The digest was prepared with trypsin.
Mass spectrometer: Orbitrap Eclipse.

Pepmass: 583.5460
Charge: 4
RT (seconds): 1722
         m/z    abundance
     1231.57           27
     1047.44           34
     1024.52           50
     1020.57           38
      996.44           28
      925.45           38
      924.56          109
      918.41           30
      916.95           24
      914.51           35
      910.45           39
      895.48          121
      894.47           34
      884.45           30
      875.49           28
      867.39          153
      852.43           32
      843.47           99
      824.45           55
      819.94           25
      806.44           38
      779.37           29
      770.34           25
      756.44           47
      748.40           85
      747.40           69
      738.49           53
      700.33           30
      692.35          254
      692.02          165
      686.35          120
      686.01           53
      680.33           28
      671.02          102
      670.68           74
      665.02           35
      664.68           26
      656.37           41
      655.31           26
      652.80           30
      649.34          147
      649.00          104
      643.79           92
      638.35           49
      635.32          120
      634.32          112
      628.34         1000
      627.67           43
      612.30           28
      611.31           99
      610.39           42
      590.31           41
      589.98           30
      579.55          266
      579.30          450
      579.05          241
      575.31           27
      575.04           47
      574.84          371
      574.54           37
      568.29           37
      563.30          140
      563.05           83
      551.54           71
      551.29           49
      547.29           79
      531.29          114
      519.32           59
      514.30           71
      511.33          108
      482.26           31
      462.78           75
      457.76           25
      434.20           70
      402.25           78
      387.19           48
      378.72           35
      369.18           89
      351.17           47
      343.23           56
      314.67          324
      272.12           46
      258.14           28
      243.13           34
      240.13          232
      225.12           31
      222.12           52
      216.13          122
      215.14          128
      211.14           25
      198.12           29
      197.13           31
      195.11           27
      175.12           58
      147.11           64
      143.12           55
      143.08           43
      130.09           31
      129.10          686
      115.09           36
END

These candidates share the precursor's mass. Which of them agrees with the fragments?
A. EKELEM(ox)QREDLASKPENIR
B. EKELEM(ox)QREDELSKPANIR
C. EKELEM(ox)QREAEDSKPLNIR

Result: A, EKELEM(ox)QREDLASKPENIR.

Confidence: near certain, 99%
Peak annotations: 175.12 is y1, 402.25 is y3, 531.29 is y4, 628.34 is y5, 314.67 is y5 2+, 756.44 is y6, 378.72 is y6 2+, 843.47 is y7, 914.51 is y8, 457.76 is y8 2+, 514.30 is y9 2+, 568.29 is y14 3+, 611.31 is y15 3+, 649.00 is y16 3+, 692.02 is y17 3+, 551.29 is y18 4+, 258.14 is b2, 387.19 is b3, 652.80 is b10 2+, 563.30 is y10-NH3 2+, 240.13 is b2-H2O, 369.18 is b3-H2O, 482.26 is b4-H2O, 612.30 is b5-NH3, 643.79 is b10-H2O 2+, 700.33 is b11-H2O 2+, 779.37 is b13-H2O 2+, 579.05 is parent-H2O 4+, 579.30 is parent-NH3 4+, 198.12 is int(SK-H2O), 215.14 is int(EL-CO), 216.13 is int(SK), 225.12 is int(EL-H2O), 243.13 is int(EL), 551.54 is y18 4+ isotope, 579.55 is parent-NH3 4+ isotope, 649.34 is y16 3+ isotope, 692.35 is y17 3+ isotope
Likely interfering peptide: AAEFLSTGQNK (2+), giving 143.08 is b2, 147.11 is y1, 272.12 is b3, 547.29 is y5, 634.32 is y6, 747.40 is y7, 894.47 is y8